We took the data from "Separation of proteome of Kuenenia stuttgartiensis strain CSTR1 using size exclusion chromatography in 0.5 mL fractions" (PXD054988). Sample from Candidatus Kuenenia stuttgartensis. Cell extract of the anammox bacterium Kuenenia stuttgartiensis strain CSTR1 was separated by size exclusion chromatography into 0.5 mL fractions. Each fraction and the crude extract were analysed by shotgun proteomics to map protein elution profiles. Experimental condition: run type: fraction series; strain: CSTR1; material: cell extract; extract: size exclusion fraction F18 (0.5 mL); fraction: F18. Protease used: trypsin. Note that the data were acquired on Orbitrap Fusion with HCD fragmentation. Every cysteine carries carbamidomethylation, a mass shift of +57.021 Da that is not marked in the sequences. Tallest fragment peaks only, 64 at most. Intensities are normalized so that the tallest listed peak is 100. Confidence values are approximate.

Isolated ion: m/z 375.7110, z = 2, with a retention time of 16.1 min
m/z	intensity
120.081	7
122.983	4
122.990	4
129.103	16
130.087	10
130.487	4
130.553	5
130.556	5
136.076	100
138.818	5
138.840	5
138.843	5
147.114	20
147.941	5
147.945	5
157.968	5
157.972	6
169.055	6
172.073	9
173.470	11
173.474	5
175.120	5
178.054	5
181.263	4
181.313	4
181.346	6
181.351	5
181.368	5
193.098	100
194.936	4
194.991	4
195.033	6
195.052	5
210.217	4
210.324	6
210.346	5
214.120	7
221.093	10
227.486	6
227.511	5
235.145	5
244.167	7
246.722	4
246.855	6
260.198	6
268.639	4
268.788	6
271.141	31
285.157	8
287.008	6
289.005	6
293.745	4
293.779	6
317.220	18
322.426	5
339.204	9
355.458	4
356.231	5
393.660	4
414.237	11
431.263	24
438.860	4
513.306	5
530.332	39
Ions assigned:
m/z 147.11: y1
m/z 260.20: y2
m/z 317.22: y3
m/z 431.26: y4
m/z 530.33: y5
m/z 221.09: b2
m/z 129.10: y1-H2O
m/z 130.09: y1-NH3
m/z 414.24: y4-NH3
m/z 513.31: y5-NH3
m/z 193.10: a2
m/z 172.07: NG internal
m/z 214.12: VN internal
m/z 271.14: VNG internal
m/z 285.16: NGL internal
m/z 136.08: imm Y
Assignment: GYVNGLK [high]
Modifications: none; Chemical formula: C34H55N9O10; Theoretical neutral mass: 749.4072 Da; Precursor error: +0.3 ppm; Cleavages seen: 5 of 6; Protein match: Threonine synthase (thrC, Q1PUL7); Residues the ladder does not order: G1-Y2